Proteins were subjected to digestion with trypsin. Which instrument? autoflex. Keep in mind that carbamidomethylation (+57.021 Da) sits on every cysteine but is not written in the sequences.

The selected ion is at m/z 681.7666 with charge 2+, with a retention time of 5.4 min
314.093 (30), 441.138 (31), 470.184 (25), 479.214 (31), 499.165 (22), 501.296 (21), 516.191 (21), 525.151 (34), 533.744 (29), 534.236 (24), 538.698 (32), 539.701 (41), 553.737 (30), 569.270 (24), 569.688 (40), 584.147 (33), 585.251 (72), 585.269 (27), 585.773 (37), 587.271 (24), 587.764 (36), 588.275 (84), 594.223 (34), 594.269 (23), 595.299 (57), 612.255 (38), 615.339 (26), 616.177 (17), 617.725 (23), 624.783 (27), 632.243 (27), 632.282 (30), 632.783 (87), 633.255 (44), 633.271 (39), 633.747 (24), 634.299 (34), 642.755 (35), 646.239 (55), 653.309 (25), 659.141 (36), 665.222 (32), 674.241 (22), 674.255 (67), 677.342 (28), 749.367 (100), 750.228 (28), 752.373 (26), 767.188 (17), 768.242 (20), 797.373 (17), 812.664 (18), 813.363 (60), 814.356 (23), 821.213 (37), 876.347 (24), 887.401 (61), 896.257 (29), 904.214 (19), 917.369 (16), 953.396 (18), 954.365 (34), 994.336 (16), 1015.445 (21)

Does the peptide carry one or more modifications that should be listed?
Yes. Modification entry: phosphorylation on S5.

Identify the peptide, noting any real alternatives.
ASQCS[+79.9663]PGPEGHR
Match confidence: almost certain, 98%

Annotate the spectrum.
595.299 (y5); 749.367 (y7 +PG); 538.698 (y9++ +CS[+79.9663]); 646.239 (y11++ +SQ); 768.242 (b7); 994.336 (b9 +PE); 634.299 (y6-H2O); 553.737 (y10-H3PO4++); 594.223 (y10-NH3++); 516.191 (b5-H3PO4); 750.228 (b7-H2O); 953.396 (b10-H3PO4); 632.783 (p-H3PO4++)

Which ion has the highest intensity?
The signal at m/z 749.367 corresponds to y7, namely the last 7 residues (PGPEGHR), charge 1+.

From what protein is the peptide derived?
BRD4-interacting chromatin-remodeling complex-associated protein-like (BICRAL, Q6AI39), residues 930 to 941.

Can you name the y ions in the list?
y5, y7, y9 and y11.